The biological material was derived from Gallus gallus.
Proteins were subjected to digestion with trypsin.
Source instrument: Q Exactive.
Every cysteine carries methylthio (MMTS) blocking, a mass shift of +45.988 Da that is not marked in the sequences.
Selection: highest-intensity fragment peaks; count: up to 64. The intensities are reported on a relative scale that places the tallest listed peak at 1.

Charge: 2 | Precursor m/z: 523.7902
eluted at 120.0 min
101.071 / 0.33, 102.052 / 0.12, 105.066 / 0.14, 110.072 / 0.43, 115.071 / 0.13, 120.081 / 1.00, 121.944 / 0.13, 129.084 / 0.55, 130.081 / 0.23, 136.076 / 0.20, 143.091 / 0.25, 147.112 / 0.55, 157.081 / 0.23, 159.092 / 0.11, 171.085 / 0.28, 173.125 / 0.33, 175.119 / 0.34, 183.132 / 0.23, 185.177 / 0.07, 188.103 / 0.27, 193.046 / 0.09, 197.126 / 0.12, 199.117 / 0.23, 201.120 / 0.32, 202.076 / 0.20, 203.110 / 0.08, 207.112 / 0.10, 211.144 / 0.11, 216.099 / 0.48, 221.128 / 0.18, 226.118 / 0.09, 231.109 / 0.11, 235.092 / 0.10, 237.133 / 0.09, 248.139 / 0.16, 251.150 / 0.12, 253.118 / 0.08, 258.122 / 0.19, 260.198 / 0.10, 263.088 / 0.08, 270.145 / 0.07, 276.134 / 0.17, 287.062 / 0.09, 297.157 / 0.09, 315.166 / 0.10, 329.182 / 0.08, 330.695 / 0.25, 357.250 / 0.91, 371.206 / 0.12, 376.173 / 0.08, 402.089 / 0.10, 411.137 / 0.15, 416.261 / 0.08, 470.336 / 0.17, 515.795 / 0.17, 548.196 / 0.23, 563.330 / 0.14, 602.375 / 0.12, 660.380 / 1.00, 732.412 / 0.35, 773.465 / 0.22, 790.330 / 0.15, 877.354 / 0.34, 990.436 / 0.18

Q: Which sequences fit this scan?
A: NSICIIPLK
Confidence: 0.98

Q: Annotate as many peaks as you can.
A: 147.11 (y1), 260.20 (y2), 297.16 (b3-H2O), 315.17 (b3), 357.25 (y3), 470.34 (y4), 732.41 (y6)
Likely also present: NTFSQLSELHCDK, 3+, precursor 523.23. Ions: 216.10 (b2), 411.14 (y3), 548.20 (y4), 877.35 (y7), 990.44 (y8)